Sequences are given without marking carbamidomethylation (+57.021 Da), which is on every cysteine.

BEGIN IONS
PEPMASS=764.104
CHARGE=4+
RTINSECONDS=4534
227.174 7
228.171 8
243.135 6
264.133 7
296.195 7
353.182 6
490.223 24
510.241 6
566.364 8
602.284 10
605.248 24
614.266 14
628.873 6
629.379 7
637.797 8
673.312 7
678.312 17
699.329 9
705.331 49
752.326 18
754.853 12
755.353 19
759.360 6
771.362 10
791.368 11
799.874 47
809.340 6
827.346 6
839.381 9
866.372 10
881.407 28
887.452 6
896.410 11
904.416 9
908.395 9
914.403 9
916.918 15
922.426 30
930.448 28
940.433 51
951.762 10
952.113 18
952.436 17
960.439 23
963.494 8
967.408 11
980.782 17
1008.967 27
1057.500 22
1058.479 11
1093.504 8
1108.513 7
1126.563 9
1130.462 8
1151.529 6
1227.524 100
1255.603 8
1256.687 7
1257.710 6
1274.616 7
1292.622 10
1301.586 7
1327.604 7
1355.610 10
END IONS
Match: LSLEGDHSTPPSAYGSVKPYTNFDAERD
Est. probability: 0.99
Mods: none
Elemental formula: C133H197N35O48
Theoretical neutral mass: 3052.4050 Da
Share of listed intensity explained: 69%
Bonds covered: 19 of 27
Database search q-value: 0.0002
Precursor neutral mass: 3052.387 Da
Termini: one end was not made by the enzyme
Order not shown by the fragments: L3-H7, S16-V17, A25-D28
Assignments:
  490.223 y4
  605.248 y5
  752.326 y6
  866.372 y7
  967.408 y8
  1130.462 y9
  1227.524 y10
  614.266 y10(2+)
  1355.610 y11
  678.312 y11(2+)
  771.362 y13(2+)
  799.874 y14(2+)
  881.407 y15(2+)
  916.918 y16(2+)
  960.439 y17(2+)
  1008.967 y18(2+)
  1057.500 y19(2+)
  705.331 y19(3+)
  1151.529 y21(2+)
  951.762 y26(3+)
  980.782 y27(3+)
  839.381 b8
  940.433 b9
  1292.622 b13
  296.195 b3-18
  922.426 b9-18
  510.241 b10-18(2+)
  602.284 b12-18(2+)
  637.797 b13-18(2+)
  791.368 b16-18(2+)
  228.171 internal-VK
  243.135 internal-LE
  353.182 internal-PPSA

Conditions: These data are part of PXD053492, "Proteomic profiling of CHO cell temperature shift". This sample is of Cricetulus griseus origin. Proteins were proteolysed with trypsin. Mass spectrometer: Orbitrap Eclipse. Fragmentation method: HCD.